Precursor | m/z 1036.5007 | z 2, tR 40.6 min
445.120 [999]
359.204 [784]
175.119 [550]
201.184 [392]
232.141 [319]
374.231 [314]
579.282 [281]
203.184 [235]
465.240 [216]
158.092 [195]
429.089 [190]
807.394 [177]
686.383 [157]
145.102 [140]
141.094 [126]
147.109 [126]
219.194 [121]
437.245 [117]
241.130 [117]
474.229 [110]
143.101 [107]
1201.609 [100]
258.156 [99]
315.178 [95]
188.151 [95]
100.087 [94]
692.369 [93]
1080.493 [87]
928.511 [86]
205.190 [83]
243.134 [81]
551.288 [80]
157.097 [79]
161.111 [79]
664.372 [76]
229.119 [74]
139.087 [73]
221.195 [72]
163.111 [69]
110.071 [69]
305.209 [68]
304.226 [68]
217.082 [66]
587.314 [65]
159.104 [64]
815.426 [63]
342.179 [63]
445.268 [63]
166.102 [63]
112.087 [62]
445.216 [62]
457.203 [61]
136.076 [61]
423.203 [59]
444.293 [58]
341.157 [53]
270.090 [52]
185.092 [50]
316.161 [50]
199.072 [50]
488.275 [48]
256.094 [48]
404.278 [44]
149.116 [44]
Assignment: [iTRAQ8plex]-C[Carbamidomethyl]NLDGSELEVIDTM[Oxidation]R
Estimated probability: 99%
Other contenders: none
Modified residues: an iTRAQ 8-plex tag on the N-terminus, carbamidomethylation on C1 and oxidation on M14
Monoisotopic mass: 2070.9869 Da
Error: -0.0 ppm
Matched intensity: 40%
Bonds covered: 7 of 14
Source protein: Prolow-density lipoprotein receptor-related protein 1 (Lrp1, G3V928)
Position in protein: 1770-1784
Neutral mass: 2070.987 Da
Residues the ladder does not order: G5-E7, L8-D12, T13-M14
Annotated peaks: 112.087 imm. R-NH3, 158.092 y1-NH3+, 175.119 y1+, 258.156 y2-CH4SO+, 305.209 intact tag, 359.204 y3-CH4SO+, 423.203 y3+, 437.245 a1+, 465.240 b1+, 474.229 y4-CH4SO+, 551.288 a2+, 579.282 b2+, 587.314 y5-CH4SO+, 664.372 a3+, 686.383 y6-CH4SO+, 692.369 b3+, 807.394 b4+, 815.426 y7-CH4SO+, 928.511 y8-CH4SO+, 1080.493 b7+, 1201.609 y11-CH4SO+

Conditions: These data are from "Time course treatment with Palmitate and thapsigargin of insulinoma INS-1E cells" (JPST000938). The sample was taken from Rattus rattus. Experimental condition: material: INS-1E insulinoma cells; strain: INS-1E. Enzyme: trypsin. Recorded with HCD fragmentation (instrument: LTQ Orbitrap Velos).